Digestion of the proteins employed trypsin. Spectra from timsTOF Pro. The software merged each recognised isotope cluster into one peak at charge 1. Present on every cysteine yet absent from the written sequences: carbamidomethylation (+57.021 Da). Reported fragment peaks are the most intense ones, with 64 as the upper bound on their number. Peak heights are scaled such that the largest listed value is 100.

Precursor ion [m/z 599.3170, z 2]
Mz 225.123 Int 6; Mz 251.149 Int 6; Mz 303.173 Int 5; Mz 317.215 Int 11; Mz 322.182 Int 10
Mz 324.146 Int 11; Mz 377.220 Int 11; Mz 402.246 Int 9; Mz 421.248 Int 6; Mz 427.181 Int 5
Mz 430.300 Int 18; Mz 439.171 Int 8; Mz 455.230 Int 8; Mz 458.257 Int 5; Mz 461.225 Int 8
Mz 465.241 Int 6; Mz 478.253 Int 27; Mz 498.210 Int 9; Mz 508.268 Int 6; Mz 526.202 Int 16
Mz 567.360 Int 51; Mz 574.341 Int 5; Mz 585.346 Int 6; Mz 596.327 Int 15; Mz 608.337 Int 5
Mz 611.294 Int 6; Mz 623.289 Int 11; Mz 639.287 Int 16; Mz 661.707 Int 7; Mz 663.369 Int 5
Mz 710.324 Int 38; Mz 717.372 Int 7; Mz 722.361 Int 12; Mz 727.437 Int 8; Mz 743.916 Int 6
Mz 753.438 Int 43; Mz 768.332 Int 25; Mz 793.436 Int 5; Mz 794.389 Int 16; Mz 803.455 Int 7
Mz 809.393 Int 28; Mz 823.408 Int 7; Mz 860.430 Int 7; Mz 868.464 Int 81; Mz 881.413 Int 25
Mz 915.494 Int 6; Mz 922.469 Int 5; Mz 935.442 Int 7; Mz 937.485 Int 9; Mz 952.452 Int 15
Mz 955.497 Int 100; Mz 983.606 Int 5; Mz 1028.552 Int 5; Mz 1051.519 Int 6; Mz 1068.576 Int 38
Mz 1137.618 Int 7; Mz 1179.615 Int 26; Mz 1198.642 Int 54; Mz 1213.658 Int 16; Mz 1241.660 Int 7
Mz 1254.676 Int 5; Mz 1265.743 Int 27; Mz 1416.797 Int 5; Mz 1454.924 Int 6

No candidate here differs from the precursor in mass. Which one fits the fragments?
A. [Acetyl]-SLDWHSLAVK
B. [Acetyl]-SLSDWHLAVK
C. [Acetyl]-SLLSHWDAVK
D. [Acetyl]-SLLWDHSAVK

(B)
Matched b and y ions per candidate: 9 for A, 13 for B, 7 for C and 8 for D.

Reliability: confident
Explained peaks: b2-H2O at 225.123, internal HL at 251.149, y3 at 317.215, internal WH at 324.146, y6²⁺ at 377.220, b4-H2O at 427.181, y4 at 430.300, internal DWH at 439.171, y8²⁺ at 478.253, internal WHLA at 508.268, internal SDWH at 526.202, y5 at 567.360, y6 at 753.438, b6 at 768.332, y7 at 868.464, b7 at 881.413, y8-H2O at 937.485, b8 at 952.452, y8 at 955.497, b9 at 1051.519, y9 at 1068.576